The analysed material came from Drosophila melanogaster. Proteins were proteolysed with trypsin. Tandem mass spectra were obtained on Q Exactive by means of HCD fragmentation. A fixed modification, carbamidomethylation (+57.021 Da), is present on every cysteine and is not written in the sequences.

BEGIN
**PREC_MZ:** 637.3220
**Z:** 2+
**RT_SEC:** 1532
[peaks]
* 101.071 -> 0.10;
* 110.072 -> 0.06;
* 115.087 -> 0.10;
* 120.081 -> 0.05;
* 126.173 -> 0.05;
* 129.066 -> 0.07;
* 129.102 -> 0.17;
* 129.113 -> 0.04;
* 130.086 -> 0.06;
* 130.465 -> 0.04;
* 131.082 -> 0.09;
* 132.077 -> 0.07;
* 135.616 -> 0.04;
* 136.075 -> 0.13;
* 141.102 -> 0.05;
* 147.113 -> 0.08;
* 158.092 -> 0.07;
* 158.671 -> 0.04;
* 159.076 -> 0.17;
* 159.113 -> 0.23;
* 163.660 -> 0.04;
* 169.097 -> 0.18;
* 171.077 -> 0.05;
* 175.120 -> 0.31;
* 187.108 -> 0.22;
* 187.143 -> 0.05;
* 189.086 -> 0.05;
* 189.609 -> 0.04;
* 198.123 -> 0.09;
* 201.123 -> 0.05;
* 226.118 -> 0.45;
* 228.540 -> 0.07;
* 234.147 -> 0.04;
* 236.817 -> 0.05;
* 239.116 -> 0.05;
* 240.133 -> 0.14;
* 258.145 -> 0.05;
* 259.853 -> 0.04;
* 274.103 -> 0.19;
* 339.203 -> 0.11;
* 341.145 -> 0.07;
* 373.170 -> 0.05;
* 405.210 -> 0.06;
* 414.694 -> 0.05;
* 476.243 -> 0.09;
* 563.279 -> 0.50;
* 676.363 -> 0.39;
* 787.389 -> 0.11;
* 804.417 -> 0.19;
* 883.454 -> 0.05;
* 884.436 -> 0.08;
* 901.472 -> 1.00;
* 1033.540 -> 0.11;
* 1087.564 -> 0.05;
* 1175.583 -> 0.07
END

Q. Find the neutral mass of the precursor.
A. Multiplying (m/z − 1.00728) by 2 gives a neutral mass of 1272.629 Da.

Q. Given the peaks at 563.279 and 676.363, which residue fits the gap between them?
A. The step is 113.084; leucine or isoleucine (L/I) has residue mass 113.084 and matches it.

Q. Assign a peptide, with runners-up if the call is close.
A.
1. VSADPQISATER	99%

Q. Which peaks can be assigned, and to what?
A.
  101.07 Imm-Q
  129.11 Imm-R
  131.08 int(SA-CO)
  158.09 y1-NH3
  159.08 int(SA)
  159.11 a2
  169.10 b2-H2O
  175.12 y1
  187.11 b2
  198.12 int(PQ-CO)
  201.12 int(IS)
  226.12 int(PQ)
  240.13 b3-H2O
  258.15 b3
  274.10 int(SAD)
  339.20 int(PQI)
  341.15 int(DPQ)
  373.17 b4
  405.21 y3
  476.24 y4
  563.28 y5
  676.36 y6
  787.39 y7-NH3
  804.42 y7
  883.45 y8-H2O
  884.44 y8-NH3
  901.47 y8

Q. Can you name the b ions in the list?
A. b2, b3 and b4.

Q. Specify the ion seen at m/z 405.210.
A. The peak at m/z 405.210 comes from y3, that is, the last 3 residues (TER), charge 1+.

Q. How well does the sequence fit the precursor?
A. Calculated m/z: 637.3228; error: -1.2 ppm.